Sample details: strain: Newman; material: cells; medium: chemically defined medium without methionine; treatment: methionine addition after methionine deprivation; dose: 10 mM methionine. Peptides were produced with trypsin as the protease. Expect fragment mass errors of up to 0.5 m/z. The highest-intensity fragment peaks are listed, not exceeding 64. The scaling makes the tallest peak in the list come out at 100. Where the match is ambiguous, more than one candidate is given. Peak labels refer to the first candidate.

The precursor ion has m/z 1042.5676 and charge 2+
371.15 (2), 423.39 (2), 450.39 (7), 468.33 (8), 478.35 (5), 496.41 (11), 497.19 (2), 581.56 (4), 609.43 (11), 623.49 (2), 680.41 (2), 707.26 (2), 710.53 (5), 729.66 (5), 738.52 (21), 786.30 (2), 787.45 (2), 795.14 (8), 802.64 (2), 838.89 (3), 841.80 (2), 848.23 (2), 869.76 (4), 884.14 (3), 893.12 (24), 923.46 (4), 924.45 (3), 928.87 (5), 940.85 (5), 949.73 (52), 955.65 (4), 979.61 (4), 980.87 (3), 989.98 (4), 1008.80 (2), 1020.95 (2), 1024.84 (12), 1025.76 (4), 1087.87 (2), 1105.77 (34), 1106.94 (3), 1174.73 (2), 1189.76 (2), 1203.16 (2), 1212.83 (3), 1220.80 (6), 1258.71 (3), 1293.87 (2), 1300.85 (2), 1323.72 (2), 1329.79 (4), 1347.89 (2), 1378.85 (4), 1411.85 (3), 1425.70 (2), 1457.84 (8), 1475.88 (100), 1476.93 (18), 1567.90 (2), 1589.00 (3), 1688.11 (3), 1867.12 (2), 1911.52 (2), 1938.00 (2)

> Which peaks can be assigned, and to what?
623.49 (y5), 710.53 (y6 +S), 1105.77 (y10), 1220.80 (y11 +D), 1378.85 (y13 +GT), 1475.88 (y14 +P), 738.52 (y14++), 1589.00 (y15 +I), 795.14 (y15++), 1688.11 (y16 +V), 893.12 (y17++ +P), 949.73 (y18++ +L), 496.41 (b5), 609.43 (b6 +I), 979.61 (b10), 1867.12 (b18), 1938.00 (b19 +A), 1457.84 (y14-H2O), 884.14 (y17-H2O++), 478.35 (b5-H2O), 468.33 (a5), 581.56 (a6), 1106.94 (y10 isotope), 1476.93 (y14 isotope)

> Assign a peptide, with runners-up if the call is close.
ADLPVIPGTDGPIKSYELAK [99%]

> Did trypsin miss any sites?
Missed sites: 1, after K14.

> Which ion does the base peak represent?
The ion observed at m/z 1475.88 is y14. It represents the last 14 residues (PGTDGPIKSYELAK), charge 1+.

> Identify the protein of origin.
Pyruvate carboxylase (pycA, A0A0H3JRU9), residues 129 to 148.